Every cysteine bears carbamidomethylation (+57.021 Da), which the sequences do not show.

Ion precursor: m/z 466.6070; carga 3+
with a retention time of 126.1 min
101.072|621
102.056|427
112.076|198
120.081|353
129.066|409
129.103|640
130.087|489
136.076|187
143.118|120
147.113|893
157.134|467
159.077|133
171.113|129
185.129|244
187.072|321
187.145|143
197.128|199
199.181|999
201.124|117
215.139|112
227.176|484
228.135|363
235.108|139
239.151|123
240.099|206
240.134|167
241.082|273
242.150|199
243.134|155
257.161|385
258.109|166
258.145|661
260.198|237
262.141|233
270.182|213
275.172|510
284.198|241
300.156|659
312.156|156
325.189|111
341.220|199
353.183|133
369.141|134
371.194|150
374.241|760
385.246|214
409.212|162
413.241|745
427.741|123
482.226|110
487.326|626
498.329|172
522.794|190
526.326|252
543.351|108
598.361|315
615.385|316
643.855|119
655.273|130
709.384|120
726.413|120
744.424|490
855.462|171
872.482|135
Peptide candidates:
- LLGELQEQIVQK - very strong
Theoretical neutral mass: 1396.7926 Da
Error: +4.7 ppm
Share of listed intensity explained: 73%
Neutral mass: 1396.799 Da
Order not fixed by the main ion series: none
Fragment matches: [(147.113, "y1 +K"), (275.172, "y2 +Q"), (374.241, "y3 +V"), (487.326, "y4 +I"), (615.385, "y5 +Q"), (744.424, "y6 +E"), (872.482, "y7 +Q"), (227.176, "b2 +LL"), (284.198, "b3 +G"), (413.241, "b4 +E"), (526.326, "b5 +L"), (129.103, "y1-H2O"), (130.087, "y1-NH3"), (257.161, "y2-H2O"), (258.145, "y2-NH3"), (598.361, "y5-NH3"), (726.413, "y6-H2O"), (855.462, "y7-NH3"), (427.741, "y7-H2O++"), (199.181, "a2"), (385.246, "a4"), (498.329, "a5"), (143.118, "internal LG-CO"), (159.077, "internal GE-CO"), (171.113, "internal LG"), (187.072, "internal GE"), (215.139, "internal EL-CO"), (228.135, "internal VQ"), (240.099, "internal QE-H2O"), (242.150, "internal LQ"), (243.134, "internal EL"), (258.109, "internal QE"), (300.156, "internal LGE"), (341.220, "internal QIV"), (353.183, "internal ELQ-H2O"), (371.194, "internal ELQ"), (101.072, "imm. Q"), (102.056, "imm. E")]

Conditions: The biological source of the sample is Homo sapiens. Conditions of this sample: material: colorectal tissue, microdissected cells (FFPE); clinical group: adenoma. Digestion enzyme: trypsin. Fragmentation = HCD.